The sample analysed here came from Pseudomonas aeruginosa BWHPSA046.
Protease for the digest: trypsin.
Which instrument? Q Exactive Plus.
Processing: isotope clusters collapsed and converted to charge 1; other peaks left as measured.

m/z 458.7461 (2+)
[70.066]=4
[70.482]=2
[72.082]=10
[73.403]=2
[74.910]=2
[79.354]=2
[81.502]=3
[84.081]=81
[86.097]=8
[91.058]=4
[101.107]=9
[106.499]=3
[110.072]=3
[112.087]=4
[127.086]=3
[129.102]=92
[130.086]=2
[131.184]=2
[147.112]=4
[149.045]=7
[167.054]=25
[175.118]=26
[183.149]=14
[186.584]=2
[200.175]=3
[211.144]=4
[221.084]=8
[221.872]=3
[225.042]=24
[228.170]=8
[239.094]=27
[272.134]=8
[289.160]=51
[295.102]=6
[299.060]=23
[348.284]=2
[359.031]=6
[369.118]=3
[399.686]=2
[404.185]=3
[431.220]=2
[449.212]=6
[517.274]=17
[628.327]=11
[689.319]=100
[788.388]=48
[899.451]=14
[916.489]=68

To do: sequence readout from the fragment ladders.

With a charge of 2+, the precursor at m/z 458.7461 amounts to 915.478 Da as a neutral molecule.

y series, C-terminal end first, starting from the mass of water plus a proton (19.018):
y1 175.118: +156.100 = R
y2 289.160: +114.042 = N
y3 404.185: +115.025 = D
y4 517.274: +113.089 = L/I
y6 689.319: +172.045 = a gap, perhaps D + G
y7 788.388: +99.069 = V
From the final y ion to the whole peptide (MH+): 128.10 = K

From the N-terminus, the b series, with one proton (1.007) as its origin:
b2 228.170: +227.163 = a gap, perhaps K + V
b(n) 628.327: +400.157 = a gap, left open
From the end of the b ladder to the whole peptide (MH+, less water): 270.15 = a gap, perhaps N + R

The steps fix KV<gap 172.045>LDNR, where a mass stands for residues that they leave open. Any L could be I.

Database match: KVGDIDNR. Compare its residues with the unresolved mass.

172.045: GD, 172.048 by calculation
The peptide's calculated mass is 915.477 Da.

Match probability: 0.99
Interpreted peaks: y1 175.118, y2 289.160, y3 404.185, y4 517.274, y6 689.319, y7 788.388, b2 228.170, b6 628.327, y2-NH3 272.134, b2-NH3 211.144, a1 101.107, a2 200.175, imm V 72.082, imm K-NH3 84.081, imm L/I 86.097, imm R-NH3 112.087